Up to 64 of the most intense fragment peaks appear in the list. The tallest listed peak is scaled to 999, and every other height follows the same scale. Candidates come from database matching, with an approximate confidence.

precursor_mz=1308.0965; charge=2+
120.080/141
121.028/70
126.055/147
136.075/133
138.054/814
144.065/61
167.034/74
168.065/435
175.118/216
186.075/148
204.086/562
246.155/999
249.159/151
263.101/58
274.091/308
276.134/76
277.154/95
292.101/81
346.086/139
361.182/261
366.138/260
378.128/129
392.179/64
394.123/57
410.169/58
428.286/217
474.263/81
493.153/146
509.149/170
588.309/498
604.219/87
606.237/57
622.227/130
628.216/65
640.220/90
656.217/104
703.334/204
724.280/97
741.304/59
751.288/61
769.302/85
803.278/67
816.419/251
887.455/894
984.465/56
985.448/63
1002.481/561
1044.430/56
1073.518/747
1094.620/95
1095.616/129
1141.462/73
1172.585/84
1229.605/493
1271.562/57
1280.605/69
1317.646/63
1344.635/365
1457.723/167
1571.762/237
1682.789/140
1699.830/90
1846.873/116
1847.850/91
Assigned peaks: y2 = 246.155 | y8 = 887.455 | y10 = 1073.518 | y9 = 1002.481 | y5 = 588.309 | y12 = 1229.605 | y13 = 1344.635 | y3 = 361.182 | y7 = 816.419 | y15 = 1571.762 | y1 = 175.118 | y6 = 703.334 | internal YDDD = 509.149 | y14 = 1457.723 | a2 = 249.159 | internal DDDF = 493.153 | imm. F = 120.080 | y16-NH3 = 1682.789 | internal DDD = 346.086 | imm. Y = 136.075 | b5 = 622.227 | internal DDF = 378.128 | y17 = 1846.873 | b2 = 277.154 | y16 = 1699.830 | b5-H2O = 604.219 | b6 = 769.302 | y11 = 1172.585 | y4 = 474.263 | internal FQ = 276.134 | b3 = 392.179 | y9-NH3 = 985.448 | b6-H2O = 751.288 | a6 = 741.304 | internal DFF = 410.169 | internal DF = 263.101 | b10 = 1271.562 | internal YDD = 394.123 | b8 = 1044.430 | y9-H2O = 984.465
Best match: IYDDDFFQNLDGVAN[Deamidated]ALDNIDAR
Conf.: firm, 99%
Runners-up: none close
Elemental formula: C114H167N29O42
Calculated mass: 2614.1823 Da
Error: -1.5 ppm
Share of listed intensity explained: 67%
Backbone bonds with an ion: 20 of 22
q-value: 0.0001
Source protein: Ubiquitin-like modifier-activating enzyme 1 (Uba1, Q02053)
Species: Mus musculus
Neutral mass: 2614.178 Da

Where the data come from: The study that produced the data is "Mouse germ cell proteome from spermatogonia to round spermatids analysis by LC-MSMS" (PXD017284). Taxonomy: Mus musculus. The sample: material: male germ cells; fraction: fraction 1. The peptides result from digestion with trypsin. Fragmentation was carried out by HCD, with Q Exactive HF as the instrument.